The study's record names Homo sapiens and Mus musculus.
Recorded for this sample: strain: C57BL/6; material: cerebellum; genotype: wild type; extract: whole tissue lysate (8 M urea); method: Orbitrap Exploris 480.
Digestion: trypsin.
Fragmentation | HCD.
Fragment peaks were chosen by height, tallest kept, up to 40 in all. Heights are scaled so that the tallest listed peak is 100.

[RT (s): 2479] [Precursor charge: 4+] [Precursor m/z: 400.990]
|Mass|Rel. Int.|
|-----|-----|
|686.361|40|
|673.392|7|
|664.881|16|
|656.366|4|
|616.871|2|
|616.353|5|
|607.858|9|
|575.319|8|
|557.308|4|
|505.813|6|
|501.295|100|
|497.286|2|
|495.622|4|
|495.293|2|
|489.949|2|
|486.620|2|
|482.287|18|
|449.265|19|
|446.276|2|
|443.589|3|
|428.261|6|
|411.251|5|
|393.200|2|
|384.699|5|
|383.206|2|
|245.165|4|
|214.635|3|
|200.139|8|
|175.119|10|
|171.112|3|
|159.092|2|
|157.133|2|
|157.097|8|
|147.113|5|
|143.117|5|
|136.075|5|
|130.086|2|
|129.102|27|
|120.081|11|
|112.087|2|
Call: VGVNGFGRIGRLVTR 0.90
Mods: none
Matched intensity: 65%
Backbone bonds with an ion: 5 of 14
Fragment assignments: 501.295 is y14^3; 129.102 is a2; 449.265 is y12^3; 482.287 is y13^3; 664.881 is y12-NH3^2; 120.081 is imm F; 175.119 is y1; 607.858 is y11-NH3^2; 157.097 is b2; 673.392 is y12^2; 505.813 is y9-NH3^2; 411.251 is y11^3; 143.117 is internal IG-CO; 171.112 is internal IG; 112.087 is imm R-NH3